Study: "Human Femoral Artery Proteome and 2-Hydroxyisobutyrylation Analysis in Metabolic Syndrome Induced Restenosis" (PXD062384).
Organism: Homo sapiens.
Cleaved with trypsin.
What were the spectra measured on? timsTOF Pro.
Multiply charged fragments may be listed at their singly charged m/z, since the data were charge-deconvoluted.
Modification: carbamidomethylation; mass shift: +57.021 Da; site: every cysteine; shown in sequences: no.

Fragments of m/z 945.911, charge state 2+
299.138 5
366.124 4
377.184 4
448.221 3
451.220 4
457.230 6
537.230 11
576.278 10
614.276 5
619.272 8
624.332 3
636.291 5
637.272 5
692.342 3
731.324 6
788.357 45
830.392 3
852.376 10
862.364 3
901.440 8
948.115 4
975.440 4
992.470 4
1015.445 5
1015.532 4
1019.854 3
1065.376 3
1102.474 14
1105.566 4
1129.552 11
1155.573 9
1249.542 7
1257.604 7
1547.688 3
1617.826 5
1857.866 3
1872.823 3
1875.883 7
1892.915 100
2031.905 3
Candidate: YYSDLFSYCDIESTK
Match probability: 90%
Theoretical neutral mass: 1889.8029 Da
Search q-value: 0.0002
Species: Homo sapiens
Labelled peaks:
299.138 5 a_2
366.124 4 unassigned
377.184 4 unassigned
448.221 3 unassigned
451.220 4 unassigned
457.230 6 unassigned
537.230 11 unassigned
576.278 10 unassigned
614.276 5 unassigned
619.272 8 unassigned
624.332 3 unassigned
636.291 5 unassigned
637.272 5 unassigned
692.342 3 y_6
731.324 6 unassigned
788.357 45 unassigned
830.392 3 unassigned
852.376 10 y_7
862.364 3 unassigned
901.440 8 unassigned
948.115 4 unassigned
975.440 4 unassigned
992.470 4 unassigned
1015.445 5 y_8
1015.532 4 unassigned
1019.854 3 unassigned
1065.376 3 unassigned
1102.474 14 y_9
1105.566 4 unassigned
1129.552 11 unassigned
1155.573 9 unassigned
1249.542 7 y_10
1257.604 7 unassigned
1547.688 3 unassigned
1617.826 5 unassigned
1857.866 3 unassigned
1872.823 3 unassigned
1875.883 7 unassigned
1892.915 100 unassigned
2031.905 3 unassigned